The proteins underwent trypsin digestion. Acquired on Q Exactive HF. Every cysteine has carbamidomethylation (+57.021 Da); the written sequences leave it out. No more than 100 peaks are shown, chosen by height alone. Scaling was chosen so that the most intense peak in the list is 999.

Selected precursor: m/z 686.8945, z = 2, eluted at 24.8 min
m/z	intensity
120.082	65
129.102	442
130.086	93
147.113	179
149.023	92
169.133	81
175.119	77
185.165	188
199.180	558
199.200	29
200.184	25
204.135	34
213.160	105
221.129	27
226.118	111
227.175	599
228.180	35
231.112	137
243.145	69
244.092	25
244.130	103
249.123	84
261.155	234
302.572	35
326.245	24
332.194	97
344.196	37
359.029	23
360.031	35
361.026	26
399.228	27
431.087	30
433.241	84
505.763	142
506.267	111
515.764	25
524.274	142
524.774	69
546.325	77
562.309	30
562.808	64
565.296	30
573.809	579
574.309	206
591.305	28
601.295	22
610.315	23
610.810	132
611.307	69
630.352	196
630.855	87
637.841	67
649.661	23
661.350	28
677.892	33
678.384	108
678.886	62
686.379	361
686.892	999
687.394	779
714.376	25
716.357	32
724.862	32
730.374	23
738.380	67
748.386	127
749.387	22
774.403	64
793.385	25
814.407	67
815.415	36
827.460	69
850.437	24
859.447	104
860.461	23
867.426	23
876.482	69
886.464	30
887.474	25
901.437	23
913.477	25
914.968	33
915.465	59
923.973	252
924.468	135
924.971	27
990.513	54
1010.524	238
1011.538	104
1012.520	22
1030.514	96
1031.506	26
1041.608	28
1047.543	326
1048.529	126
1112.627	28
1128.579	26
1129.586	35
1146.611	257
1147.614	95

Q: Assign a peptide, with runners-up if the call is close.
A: LLVGNKSDLTANK
Reliability: secure

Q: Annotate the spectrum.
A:
129.102 → y1-H2O
130.086 → y1-NH3
147.113 → y1
185.165 → internal-LV-CO
199.180 → a2
200.184 → a2 isotope
213.160 → internal-LV
227.175 → b2
228.180 → b2 isotope
243.145 → y2-H2O
244.130 → y2-NH3
261.155 → y2
326.245 → b3
332.194 → y3
433.241 → y4
515.764 → y10-NH3++
524.274 → y10++
524.774 → y10++ isotope
546.325 → y5
565.296 → y11-NH3++
573.809 → y11++
574.309 → y11++ isotope
630.352 → y12++
630.855 → y12++ isotope
661.350 → y6
677.892 → precursor-H2O++
678.384 → precursor-NH3++
678.886 → precursor-NH3++ isotope
686.892 → precursor++
687.394 → precursor++ isotope
730.374 → y7-H2O
748.386 → y7
749.387 → y7 isotope
827.460 → b8
859.447 → y8-NH3
876.482 → y8
990.513 → y9
1030.514 → y10-NH3
1041.608 → b10
1047.543 → y10
1112.627 → b11
1129.586 → y11-NH3
1146.611 → y11
1147.614 → y11 isotope

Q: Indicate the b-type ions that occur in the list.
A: b2, b3, b8, b10 and b11.

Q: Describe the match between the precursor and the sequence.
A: +1.7 ppm, based on a calculated m/z of 686.8934.

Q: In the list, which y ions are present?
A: y1, y2, y3, y4, y5, y6, y7, y8, y9, y10, y11 and y12.

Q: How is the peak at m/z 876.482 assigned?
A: m/z 876.482: y8, the last 8 residues (KSDLTANK), charge 1+.